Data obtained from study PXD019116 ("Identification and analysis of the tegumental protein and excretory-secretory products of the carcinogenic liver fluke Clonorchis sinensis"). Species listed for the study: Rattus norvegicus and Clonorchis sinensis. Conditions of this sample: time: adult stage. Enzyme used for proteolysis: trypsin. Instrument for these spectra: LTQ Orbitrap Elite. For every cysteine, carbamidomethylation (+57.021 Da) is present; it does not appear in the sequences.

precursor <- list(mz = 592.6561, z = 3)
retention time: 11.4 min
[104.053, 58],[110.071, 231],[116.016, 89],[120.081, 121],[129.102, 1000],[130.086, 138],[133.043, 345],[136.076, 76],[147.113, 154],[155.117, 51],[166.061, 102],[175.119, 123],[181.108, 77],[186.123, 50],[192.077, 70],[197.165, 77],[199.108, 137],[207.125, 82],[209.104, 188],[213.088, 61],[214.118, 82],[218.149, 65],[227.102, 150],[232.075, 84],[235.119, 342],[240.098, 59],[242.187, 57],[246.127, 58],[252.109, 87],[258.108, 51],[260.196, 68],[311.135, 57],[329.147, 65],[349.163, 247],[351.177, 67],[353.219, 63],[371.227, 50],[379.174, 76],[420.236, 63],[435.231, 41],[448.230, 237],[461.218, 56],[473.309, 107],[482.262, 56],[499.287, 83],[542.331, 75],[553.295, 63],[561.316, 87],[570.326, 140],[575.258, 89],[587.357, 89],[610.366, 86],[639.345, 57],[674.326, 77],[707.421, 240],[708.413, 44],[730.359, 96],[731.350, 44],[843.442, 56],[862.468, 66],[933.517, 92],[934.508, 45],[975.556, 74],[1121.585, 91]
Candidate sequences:
1) KLEQACIPEPHNVIK	99%
Formula: C78H130N22O23S
Calculated monoisotopic mass: 1774.9400 Da
Bonds covered: 11 of 14
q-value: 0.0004
Observed mass: 1774.946 Da
Order taken from the database: K1-L2, P8-E9, N12-V13
Fragment assignments: 129.102 (y(1)-H2O) | 133.043 (imm. C(cam)) | 349.163 (internal PHN) | 707.421 (y(6)) | 448.230 (internal PHNV) | 110.071 (imm. H) | 147.113 (y(1)) | 570.326 (b(5)) | 130.086 (y(1)-NH3) | 473.309 (y(4)) | 730.359 (b(6)) | 933.517 (y(8)) | 575.258 (internal PEPHN) | 561.316 (internal PHNVI) | 610.366 (y(5)) | 499.287 (b(4)) | 674.326 (internal PEPHNV) | 542.331 (a(5)) | 260.196 (y(2)) | 351.177 (internal HNV) | 329.147 (internal EQA) | 353.219 (b(3)-H2O) | 553.295 (b(5)-NH3) | 242.187 (b(2)) | 639.345 (y(11)^2) | 311.135 (internal EQA-H2O) | 843.442 (b(7)) | 482.262 (b(4)-NH3) | 461.218 (internal PEPH) | 371.227 (b(3))